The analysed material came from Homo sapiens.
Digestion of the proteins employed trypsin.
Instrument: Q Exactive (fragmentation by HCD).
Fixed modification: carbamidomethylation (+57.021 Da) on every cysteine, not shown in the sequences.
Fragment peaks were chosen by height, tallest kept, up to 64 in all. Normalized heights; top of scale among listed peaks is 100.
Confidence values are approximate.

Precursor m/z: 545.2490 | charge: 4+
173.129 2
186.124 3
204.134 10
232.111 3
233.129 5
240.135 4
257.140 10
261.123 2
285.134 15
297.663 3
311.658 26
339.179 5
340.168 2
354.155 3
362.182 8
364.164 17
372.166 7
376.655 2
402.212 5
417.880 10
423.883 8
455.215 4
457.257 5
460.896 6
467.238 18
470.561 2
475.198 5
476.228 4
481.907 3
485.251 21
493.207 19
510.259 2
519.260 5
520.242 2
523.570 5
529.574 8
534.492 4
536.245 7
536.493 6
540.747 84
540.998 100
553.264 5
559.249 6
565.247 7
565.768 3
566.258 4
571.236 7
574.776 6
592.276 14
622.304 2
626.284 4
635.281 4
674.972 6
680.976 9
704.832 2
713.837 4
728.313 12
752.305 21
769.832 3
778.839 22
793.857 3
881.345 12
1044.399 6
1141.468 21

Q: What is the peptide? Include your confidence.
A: HFSIHTGEKPYECVECGK
Est. probability: 99%

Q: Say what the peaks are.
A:
- 204.13: y2
- 364.16: y3
- 493.21: y4
- 592.28: y5
- 752.31: y6
- 376.66: y6(2+)
- 881.35: y7
- 1044.40: y8
- 1141.47: y9
- 571.24: y9(2+)
- 635.28: y10(2+)
- 728.31: y12(2+)
- 778.84: y13(2+)
- 565.25: y14(3+)
- 680.98: y17(3+)
- 285.13: b2
- 372.17: b3
- 485.25: b4
- 622.30: b5
- 311.66: b5(2+)
- 362.18: b6(2+)
- 455.22: b8(2+)
- 519.26: b9(2+)
- 713.84: b12(2+)
- 476.23: b12(3+)
- 793.86: b13(2+)
- 529.57: b13(3+)
- 186.12: y2-H2O
- 475.20: y4-H2O
- 626.28: y10-H2O(2+)
- 769.83: y13-H2O(2+)
- 354.16: b3-H2O
- 467.24: b4-H2O
- 510.26: b9-H2O(2+)
- 704.83: b12-H2O(2+)
- 257.14: a2
- 457.26: a4
- 540.75: parent-H2O(4+)
- 541.00: parent-NH3(4+)
- 233.13: internal-PY-CO
- 261.12: internal-PY

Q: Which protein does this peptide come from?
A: Zinc finger protein 543 (ZNF543, Q08ER8), residues 469 to 486 (not unique: other genes encoding it, 2).

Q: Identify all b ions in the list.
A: b2, b3, b4, b5, b6, b8, b9, b12 and b13.

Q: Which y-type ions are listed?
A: y2, y3, y4, y5, y6, y7, y8, y9, y10, y12, y13, y14 and y17.

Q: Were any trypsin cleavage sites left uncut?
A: No.